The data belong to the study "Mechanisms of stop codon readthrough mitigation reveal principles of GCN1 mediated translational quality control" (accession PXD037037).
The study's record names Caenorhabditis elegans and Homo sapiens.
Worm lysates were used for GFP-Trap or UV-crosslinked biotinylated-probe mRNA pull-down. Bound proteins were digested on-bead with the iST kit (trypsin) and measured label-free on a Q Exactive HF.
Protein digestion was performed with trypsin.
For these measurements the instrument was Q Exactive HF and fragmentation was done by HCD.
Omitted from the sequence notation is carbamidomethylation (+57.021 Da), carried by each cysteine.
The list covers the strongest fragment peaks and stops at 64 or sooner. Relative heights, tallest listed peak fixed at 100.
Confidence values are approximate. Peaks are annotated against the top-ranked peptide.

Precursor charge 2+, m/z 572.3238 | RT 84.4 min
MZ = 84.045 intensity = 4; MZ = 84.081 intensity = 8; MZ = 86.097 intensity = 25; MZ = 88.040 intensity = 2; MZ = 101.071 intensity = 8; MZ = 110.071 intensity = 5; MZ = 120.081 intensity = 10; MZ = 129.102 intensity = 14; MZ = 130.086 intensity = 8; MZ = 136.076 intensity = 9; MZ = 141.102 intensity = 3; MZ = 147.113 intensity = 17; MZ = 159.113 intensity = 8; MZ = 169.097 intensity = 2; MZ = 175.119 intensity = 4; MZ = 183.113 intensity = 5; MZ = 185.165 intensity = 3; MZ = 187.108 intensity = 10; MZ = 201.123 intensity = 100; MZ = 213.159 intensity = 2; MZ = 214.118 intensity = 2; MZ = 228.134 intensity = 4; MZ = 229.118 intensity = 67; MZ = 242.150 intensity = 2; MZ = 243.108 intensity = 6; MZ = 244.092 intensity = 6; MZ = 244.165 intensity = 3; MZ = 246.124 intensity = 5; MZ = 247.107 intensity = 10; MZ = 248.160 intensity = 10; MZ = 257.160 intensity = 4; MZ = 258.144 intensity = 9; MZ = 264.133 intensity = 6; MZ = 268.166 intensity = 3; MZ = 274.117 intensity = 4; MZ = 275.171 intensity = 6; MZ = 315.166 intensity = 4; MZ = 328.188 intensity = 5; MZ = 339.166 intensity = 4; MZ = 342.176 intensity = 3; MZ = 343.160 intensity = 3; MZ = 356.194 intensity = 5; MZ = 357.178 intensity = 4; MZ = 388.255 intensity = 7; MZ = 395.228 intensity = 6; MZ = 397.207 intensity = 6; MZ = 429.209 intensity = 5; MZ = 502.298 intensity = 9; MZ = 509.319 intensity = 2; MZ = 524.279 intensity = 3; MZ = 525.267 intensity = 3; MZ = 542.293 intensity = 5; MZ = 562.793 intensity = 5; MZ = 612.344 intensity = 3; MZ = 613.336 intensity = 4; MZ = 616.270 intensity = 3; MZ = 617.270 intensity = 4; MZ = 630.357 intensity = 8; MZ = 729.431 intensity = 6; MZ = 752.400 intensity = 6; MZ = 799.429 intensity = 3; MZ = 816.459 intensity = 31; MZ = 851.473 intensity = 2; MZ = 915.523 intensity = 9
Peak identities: y1 +K 147.113, y2 +Q 275.171, y3 +L 388.255, y4 +N 502.298, y5 +Q 630.357, y6 +V 729.431, y7 +S 816.459, y8 +V 915.523, b2 +DL 229.118, b3 +V 328.188, y1-H2O 129.102, y1-NH3 130.086, y2-H2O 257.160, y2-NH3 258.144, y5-NH3 613.336, y7-NH3 799.429, b4-H2O 397.207, a1 88.040, a2 201.123, internal VS-CO 159.113, internal VS-H2O 169.097, internal LV-CO 185.165, internal VS 187.108, internal LV 213.159, internal VQ 228.134, internal LQ 242.150, internal QN 243.108, internal SVQ 315.166, internal VQN 342.176, internal QNL 356.194, internal SVQN 429.209, Imm-Q-NH3 84.045, Imm-K-NH3 84.081, Imm-L/I 86.097, Imm-Q 101.071
Hits:
#1 DLVSVQNLQK (0.99)
PTMs: none
Theoretical neutral mass: 1142.6295 Da
Share of listed intensity explained: 75%
Backbone bonds with an ion: 8 of 9
From protein: Spectrin alpha chain (spc-1, Q21408)
Order taken from the database: D1-L2